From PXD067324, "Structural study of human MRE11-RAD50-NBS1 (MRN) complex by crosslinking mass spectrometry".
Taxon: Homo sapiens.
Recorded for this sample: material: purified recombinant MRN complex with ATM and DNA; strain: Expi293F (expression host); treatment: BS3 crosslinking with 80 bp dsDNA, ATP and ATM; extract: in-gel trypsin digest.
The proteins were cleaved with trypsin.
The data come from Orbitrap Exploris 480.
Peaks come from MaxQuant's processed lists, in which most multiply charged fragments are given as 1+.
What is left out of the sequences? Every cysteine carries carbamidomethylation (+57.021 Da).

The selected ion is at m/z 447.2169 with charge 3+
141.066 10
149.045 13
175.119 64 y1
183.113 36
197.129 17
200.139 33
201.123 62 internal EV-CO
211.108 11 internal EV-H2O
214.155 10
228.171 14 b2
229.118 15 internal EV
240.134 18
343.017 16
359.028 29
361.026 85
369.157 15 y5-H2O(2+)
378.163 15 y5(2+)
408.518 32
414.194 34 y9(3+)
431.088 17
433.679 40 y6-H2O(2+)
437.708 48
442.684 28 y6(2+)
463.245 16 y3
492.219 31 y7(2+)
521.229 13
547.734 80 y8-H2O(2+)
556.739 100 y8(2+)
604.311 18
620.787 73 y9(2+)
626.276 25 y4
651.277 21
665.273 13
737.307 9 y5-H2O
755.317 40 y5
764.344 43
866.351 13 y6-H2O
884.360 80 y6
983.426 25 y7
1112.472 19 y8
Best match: VKEVEEM[+31.9898]CKR [fairly confident, 90%]
Modified residues: dioxidation on M7 | Chemical formula: C53H94N16O20S2 | Bonds covered: 8 of 9 | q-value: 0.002 | From protein: Serine-protein kinase ATM (ATM, Q13315) | Position in protein: 2152-2161 | Precursor neutral mass: 1338.629 Da